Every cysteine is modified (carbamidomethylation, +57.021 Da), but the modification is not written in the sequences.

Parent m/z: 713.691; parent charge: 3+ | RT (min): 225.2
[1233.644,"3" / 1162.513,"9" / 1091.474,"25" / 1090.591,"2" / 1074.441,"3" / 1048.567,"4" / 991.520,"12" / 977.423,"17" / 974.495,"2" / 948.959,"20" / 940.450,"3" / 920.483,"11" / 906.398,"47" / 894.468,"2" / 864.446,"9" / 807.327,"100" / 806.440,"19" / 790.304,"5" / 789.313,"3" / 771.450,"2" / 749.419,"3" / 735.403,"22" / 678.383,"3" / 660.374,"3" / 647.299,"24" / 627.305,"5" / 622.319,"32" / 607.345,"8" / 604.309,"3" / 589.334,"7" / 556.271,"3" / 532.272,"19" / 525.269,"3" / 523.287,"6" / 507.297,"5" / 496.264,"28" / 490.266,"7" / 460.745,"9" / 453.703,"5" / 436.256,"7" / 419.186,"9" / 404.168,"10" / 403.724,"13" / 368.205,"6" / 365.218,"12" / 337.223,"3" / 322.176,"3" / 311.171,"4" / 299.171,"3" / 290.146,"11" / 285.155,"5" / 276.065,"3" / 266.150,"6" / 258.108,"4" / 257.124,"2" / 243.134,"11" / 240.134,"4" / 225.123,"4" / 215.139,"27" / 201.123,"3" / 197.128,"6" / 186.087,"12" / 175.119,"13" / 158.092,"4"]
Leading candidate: ELPPAVAADLANAVCDLEDR
Certainty: 0.90
Mods: only the fixed ones; Molecular formula: C90H147N25O33S; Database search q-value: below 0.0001; Precursor neutral mass: 2138.051 Da
Interpreted peaks:
158.092,y1-NH3
175.119,y1
186.087,internal AN
215.139,a2
225.123,b2-H2O
243.134,b2
257.124,internal ANA
258.108,internal AAD
266.150,internal PPA
276.065,internal CD
285.155,internal NAV
290.146,y2
299.171,internal LAN
322.176,b3-H2O
365.218,internal PPAV
404.168,y6 2+
419.186,y3
436.256,internal PPAVA
453.703,y7 2+
490.266,b5-H2O
525.269,internal PAVAAD
532.272,y4
589.334,b6-H2O
607.345,b6
647.299,y5
660.374,b7-H2O
678.383,b7
749.419,b8
789.313,y6-H2O
790.304,y6-NH3
807.327,y6
864.446,b9
906.398,y7
940.450,y18-NH3 2+
948.959,y18 2+
1048.567,b11
1091.474,y9
1162.513,y10
1233.644,b13

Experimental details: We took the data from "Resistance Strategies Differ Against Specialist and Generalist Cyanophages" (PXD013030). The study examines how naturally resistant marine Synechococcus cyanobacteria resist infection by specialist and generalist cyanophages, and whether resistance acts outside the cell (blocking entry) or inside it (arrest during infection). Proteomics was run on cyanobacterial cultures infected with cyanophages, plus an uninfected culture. Protein cleavage by trypsin. The instrument was Q Exactive, and the fragmentation method was HCD.